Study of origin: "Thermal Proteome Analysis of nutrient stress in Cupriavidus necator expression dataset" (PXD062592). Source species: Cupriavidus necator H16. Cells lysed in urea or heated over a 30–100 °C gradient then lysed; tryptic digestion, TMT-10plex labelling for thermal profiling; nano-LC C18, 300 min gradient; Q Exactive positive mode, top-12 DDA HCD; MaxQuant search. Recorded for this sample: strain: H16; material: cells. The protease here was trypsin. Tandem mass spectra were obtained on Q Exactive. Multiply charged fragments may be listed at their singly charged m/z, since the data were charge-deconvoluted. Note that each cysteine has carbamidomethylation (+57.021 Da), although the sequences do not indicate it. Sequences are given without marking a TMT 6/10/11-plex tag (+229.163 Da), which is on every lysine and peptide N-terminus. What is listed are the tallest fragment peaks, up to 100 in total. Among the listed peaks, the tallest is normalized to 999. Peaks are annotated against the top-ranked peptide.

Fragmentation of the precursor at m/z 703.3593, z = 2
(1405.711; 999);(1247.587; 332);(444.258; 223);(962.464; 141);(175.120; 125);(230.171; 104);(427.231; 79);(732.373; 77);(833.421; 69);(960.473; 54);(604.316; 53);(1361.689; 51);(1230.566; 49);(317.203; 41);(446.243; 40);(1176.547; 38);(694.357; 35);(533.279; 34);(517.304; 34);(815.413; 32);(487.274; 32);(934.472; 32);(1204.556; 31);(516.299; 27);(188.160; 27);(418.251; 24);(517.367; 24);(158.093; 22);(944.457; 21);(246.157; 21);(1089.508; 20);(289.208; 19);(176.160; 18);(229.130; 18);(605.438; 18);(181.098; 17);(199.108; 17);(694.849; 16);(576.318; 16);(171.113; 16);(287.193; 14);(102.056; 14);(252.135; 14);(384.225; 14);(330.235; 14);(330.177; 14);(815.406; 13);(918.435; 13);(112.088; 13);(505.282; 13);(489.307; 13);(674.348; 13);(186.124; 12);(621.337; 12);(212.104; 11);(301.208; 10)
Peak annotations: y1 +R 175.120; y2 +A 246.157; y4 +PT 444.258; y6 +TE 674.348; y9 +SAQ 960.473; y10 +E 1089.508; b1 +S 317.203; b2 +E 446.243; b3 +S 533.279; b4 +A 604.316; b5 +Q 732.373; b6 +T 833.421; b7 +E 962.464; y1-NH3 158.093; y2-NH3 229.130; y3-NH3 330.177; y4-NH3 427.231; b6-H2O 815.413; b7-H2O 944.457; a1 289.208; a2 418.251; a3 505.282; a4 576.318; a7 934.472; precursor-H2O++ 694.357; precursor-NH3++ 694.849; precursor 1405.711; Imm-E 102.056; Imm-R-NH3 112.088; intact tag 230.171
What it could be:
* SESAQTEPTAR: 99%
Formula: C54[13C]4H97N16[15N]O23
Calculated mass: 1404.7048 Da
Error: -0.5 ppm
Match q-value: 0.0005
Protein match: Uncharacterized conserved protein (H16_A2820, Q0K7X3)
Protein positions: 2-12
Order not fixed by the main ion series: P8-T9